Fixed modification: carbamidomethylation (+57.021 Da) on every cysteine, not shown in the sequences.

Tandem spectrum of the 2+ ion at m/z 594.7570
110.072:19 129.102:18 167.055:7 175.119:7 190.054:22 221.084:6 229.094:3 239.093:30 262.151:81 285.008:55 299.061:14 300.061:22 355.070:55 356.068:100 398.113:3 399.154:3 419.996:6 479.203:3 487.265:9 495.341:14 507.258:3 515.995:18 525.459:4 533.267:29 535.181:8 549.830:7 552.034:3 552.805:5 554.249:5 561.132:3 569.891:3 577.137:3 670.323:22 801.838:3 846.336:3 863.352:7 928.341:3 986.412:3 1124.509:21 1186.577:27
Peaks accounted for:
- 175.119: y1+ +R
- 262.151: y2+ +S
- 533.267: y5+ +GVD
- 670.323: y6+ +H
- 190.054: b1+ +[Acetyl]-M[Oxidation]
- 110.072: imm. H
Match: [Acetyl]-M[Oxidation]NNTHGVDSR
Estimated confidence: very strong, 99%
PTMs: acetylation on the N-terminus and oxidation on M1
Theoretical neutral mass: 1187.4989 Da
Matched intensity: 27%
Cleavages seen: 5 of 9
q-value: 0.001
Precursor neutral mass: 1187.499 Da

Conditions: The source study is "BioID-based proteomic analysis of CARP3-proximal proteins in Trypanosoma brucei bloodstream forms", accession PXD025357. The sample is from Trypanosoma brucei. The peptides come from proteins digested with trypsin. Data acquired on Q Exactive. Peaks come from MaxQuant's processed lists, in which most multiply charged fragments are given as 1+.